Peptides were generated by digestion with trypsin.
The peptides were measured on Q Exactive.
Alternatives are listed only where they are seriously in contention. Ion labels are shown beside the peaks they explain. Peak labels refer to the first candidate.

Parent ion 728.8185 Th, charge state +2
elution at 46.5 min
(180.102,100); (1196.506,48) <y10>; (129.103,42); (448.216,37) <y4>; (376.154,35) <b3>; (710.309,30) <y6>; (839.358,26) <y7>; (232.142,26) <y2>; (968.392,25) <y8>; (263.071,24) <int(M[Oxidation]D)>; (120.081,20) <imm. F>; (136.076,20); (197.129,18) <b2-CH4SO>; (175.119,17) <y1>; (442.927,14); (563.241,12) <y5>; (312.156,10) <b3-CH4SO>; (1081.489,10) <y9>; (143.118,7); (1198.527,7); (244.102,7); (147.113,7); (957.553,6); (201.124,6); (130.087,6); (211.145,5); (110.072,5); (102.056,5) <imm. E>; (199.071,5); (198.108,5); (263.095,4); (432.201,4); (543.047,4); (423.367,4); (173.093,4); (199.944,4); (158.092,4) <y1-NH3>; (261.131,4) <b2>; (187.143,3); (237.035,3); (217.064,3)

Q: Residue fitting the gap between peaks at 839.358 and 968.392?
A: The match is glutamate (E): gap 129.034, residue mass 129.043.

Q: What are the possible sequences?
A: IM[Oxidation]DLEEFDSEGR
Conf.: secure, 99%

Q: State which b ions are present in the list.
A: b2 and b3.

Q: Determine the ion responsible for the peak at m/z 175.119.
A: The peak at m/z 175.119 comes from y1, that is, the last residue (R), charge 1+.